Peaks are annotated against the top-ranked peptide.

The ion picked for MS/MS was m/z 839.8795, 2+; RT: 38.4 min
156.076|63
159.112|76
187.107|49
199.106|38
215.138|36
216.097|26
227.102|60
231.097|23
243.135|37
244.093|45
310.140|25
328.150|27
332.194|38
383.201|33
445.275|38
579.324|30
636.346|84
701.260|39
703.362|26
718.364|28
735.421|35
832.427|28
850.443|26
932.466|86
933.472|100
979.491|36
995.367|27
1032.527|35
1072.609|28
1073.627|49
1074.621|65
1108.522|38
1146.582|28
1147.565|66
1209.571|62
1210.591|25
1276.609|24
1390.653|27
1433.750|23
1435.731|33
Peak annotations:
- y1, 156.076
- y3, 383.201
- y5, 579.324
- y6, 636.346
- y7, 735.421
- y8, 850.443
- y9, 979.491
- y10, 1108.522
- y11, 1209.571
- b2, 244.093
- y8-H2O, 832.427
- a2, 216.097
- int. PET-H2O, 310.140
- int. PET, 328.150
- int. PETEED, 701.260
Peptide: ENPETEEDVGPVVQH - firm
PTMs: none
Elemental formula: C70H107N19O29
Precursor error: -2.2 ppm
Explained intensity: 36%
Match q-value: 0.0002
Protein's organism: Homo sapiens
Cleavage: one end was not made by the enzyme
Order not fixed by the main ion series: E1-N2, P3-E4, P11-V12, V13-Q14

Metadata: The sample under study is from Homo sapiens. Digestion: trypsin. Acquisition was done on Orbitrap Fusion Lumos.